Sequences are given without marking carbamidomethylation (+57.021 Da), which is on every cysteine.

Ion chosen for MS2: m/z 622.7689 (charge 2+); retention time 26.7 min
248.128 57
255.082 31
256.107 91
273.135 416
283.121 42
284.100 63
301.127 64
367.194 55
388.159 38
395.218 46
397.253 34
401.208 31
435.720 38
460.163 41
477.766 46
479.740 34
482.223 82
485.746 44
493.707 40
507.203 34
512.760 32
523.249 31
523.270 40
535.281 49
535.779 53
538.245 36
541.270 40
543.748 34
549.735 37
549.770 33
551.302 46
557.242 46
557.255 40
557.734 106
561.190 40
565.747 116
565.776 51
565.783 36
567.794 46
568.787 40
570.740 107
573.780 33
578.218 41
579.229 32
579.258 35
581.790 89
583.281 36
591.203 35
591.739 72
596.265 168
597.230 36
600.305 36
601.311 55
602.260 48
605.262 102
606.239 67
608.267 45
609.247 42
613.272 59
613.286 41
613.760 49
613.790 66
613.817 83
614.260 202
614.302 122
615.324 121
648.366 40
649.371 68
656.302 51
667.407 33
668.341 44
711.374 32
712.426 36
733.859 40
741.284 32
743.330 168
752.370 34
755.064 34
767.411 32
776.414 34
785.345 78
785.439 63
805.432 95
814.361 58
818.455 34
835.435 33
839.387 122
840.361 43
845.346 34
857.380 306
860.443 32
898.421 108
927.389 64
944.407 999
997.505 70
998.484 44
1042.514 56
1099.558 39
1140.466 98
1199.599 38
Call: NWSNFNDYGK - almost certain
Mods: none | Chemical formula: C56H73N15O18 | Monoisotopic mass: 1243.5258 Da | Error: -2.1 ppm | Share of listed intensity explained: 39% | Bond coverage: 7 of 9 | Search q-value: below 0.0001 | Order taken from the database: Y8-K10
Peak assignments: 273.135 -> a_2, 283.121 -> b_2-H2O, 284.100 -> b_2-NH3, 301.127 -> b_2, 367.194 -> y_3, 388.159 -> b_3, 482.223 -> y_4, 565.747 -> y_9²⁺, 596.265 -> y_5, 613.760 -> precursor-H2O²⁺, 614.260 -> precursor-NH3²⁺, 743.330 -> y_6, 857.380 -> y_7, 927.389 -> y_8-NH3, 944.407 -> y_8

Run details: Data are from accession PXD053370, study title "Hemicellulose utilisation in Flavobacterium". The sample derives from Flavobacterium sp. F52. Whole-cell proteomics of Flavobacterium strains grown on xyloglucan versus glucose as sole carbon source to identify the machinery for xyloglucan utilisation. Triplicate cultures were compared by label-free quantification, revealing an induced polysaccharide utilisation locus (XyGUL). Sample conditions: material: whole cells; medium: minimal A medium with glucose. The proteins had been digested by trypsin. Spectrometer: Orbitrap Fusion.